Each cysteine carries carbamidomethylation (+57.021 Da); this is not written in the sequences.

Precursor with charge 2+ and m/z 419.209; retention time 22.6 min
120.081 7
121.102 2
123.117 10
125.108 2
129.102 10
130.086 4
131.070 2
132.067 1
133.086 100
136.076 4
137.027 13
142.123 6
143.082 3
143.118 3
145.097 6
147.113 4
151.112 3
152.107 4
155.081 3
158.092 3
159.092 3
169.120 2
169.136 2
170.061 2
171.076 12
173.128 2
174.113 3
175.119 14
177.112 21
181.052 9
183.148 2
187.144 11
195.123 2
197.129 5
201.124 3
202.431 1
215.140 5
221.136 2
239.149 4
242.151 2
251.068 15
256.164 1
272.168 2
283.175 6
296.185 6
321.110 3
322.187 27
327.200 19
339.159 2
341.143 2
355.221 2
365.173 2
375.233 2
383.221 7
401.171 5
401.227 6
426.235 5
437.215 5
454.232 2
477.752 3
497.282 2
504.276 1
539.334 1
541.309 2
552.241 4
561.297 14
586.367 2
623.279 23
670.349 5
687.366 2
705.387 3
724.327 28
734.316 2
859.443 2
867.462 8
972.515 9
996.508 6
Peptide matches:
#1 LTADDFR | 99%
Chemical formula: C36H56N10O13
Monoisotopic mass: 836.4028 Da
Explained intensity: 25%
Bonds covered: 6 of 6
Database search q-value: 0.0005
Precursor neutral mass: 836.403 Da
Fragment ions: 120.081 (immonium F), 158.092 (y1-NH3), 175.119 (y1), 187.144 (a2), 197.129 (b2-H2O), 215.140 (b2), 322.187 (y2), 437.215 (y3), 552.241 (y4), 623.279 (y5), 724.327 (y6)

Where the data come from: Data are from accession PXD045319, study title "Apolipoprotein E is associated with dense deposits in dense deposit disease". Material from Homo sapiens was analysed. Experimental condition: material: laser-microdissected glomeruli (FFPE kidney biopsy). For digestion, trypsin was used.